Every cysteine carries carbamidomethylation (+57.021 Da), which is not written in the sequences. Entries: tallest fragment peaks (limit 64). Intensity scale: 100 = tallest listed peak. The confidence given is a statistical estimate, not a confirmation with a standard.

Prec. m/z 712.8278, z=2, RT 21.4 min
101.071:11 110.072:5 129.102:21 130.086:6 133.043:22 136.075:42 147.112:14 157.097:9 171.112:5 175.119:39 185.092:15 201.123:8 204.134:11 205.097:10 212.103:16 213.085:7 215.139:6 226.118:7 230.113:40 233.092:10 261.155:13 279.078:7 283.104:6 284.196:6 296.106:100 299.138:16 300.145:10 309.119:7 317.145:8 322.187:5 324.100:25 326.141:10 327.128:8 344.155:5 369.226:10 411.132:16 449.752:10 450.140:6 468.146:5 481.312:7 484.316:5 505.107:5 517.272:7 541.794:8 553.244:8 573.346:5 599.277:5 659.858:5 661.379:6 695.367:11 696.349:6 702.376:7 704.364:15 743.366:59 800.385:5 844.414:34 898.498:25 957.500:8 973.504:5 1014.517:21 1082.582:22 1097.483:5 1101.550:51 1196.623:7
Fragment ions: imm(Q) = 101.071 | a1+ = 133.043 | imm(Y) = 136.075 | int(GL) = 171.112 | y1+ = 175.119 | int(LT) = 215.139 | a2+ = 296.106 | b2+ = 324.100 | b3+ = 411.132 | b4-H2O+ = 450.140 | y4+ = 517.272 | y6+ = 743.366 | y7+ = 844.414 | y8+ = 957.500 | y9+ = 1014.517 | y10+ = 1101.550
Candidate sequences:
1) CYSGLTPEQVDR (99%)
Modifications: only the fixed ones | Elemental formula: C59H93N17O22S | Theoretical neutral mass: 1423.6402 Da | Intensity explained: 49% | Measured neutral mass: 1423.641 Da | Peptide ends: one end was not made by the enzyme

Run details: Sample species: Arabidopsis thaliana. Recorded for this sample: material: anthers; time: flower stage 12-15; genotype: QQS overexpression (35S:QQS-Flag); extract: anti-FLAG immunoprecipitation. enzyme=trypsin. The peptide ions were fragmented by HCD; the mass spectrometer was LTQ.